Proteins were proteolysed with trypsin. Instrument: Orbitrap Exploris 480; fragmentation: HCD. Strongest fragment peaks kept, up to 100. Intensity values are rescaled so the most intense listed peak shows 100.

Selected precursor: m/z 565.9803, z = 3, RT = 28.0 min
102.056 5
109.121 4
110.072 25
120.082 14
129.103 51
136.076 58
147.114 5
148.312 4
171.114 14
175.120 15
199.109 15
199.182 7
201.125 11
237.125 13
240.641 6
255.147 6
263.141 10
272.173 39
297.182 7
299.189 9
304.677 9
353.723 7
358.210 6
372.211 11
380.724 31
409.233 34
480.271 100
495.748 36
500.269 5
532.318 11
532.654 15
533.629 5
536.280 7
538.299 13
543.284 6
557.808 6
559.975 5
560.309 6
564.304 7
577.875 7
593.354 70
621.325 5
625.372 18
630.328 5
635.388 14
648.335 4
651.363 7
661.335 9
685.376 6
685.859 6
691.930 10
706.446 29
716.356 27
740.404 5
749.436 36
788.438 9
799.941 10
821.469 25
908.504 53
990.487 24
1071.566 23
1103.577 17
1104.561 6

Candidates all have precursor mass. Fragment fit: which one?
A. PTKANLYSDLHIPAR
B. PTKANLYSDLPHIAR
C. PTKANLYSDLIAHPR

C

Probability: 0.99
Ion assignments:
175.12	y1+
272.17	y2+
409.23	y3+
480.27	y4+
240.64	y4++
593.35	y5+
297.18	y5++
706.45	y6+
353.72	y6++
821.47	y7+
908.50	y8+
1071.57	y9+
536.28	y9++
685.38	y12++
799.94	y14++
533.63	y14+++
199.11	b2+
625.37	b6+
788.44	b7+
990.49	b9+
495.75	b9++
1103.58	b10+
255.15	y2-NH3+
740.40	y13-H2O++
304.68	b6-NH3++
543.28	b10-H2O++
171.11	a2+
559.98	prec-H2O+++
560.31	prec-NH3+++
110.07	Imm-H
136.08	Imm-Y